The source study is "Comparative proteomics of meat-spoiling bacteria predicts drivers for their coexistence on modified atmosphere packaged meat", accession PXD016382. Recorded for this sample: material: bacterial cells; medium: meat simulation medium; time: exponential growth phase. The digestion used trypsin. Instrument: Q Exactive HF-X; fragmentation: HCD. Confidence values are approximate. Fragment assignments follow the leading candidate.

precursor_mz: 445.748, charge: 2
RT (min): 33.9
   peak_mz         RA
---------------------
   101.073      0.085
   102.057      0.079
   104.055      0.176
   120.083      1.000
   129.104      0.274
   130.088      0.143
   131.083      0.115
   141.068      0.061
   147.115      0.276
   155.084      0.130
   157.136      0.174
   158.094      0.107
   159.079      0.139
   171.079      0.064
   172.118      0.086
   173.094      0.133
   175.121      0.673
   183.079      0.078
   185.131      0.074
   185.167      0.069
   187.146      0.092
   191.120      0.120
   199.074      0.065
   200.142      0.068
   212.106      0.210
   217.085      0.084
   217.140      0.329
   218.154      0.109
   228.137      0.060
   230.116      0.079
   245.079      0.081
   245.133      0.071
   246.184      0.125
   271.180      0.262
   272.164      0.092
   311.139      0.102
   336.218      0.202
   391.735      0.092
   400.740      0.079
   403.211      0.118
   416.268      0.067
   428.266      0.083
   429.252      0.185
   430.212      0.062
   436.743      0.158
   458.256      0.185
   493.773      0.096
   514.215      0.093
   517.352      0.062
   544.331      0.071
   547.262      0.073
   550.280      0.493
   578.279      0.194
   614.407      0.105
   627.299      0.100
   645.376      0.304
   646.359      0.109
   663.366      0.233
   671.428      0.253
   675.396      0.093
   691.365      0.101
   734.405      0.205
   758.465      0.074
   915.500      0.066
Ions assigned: 147.115 -> y1, 246.184 -> y2, 675.396 -> y6, 130.088 -> y1-NH3, 199.074 -> b2-NH3, 514.215 -> b5-H2O, 627.299 -> b6-H2O, 101.073 -> a1, 436.743 -> precursor-H2O++, 104.055 -> Imm-M
Possible sequences:
1) QSGMQLVK	0.90
PTMs: none | Monoisotopic mass: 889.4691 Da | Order taken from the database: Q1-S2, G3-L6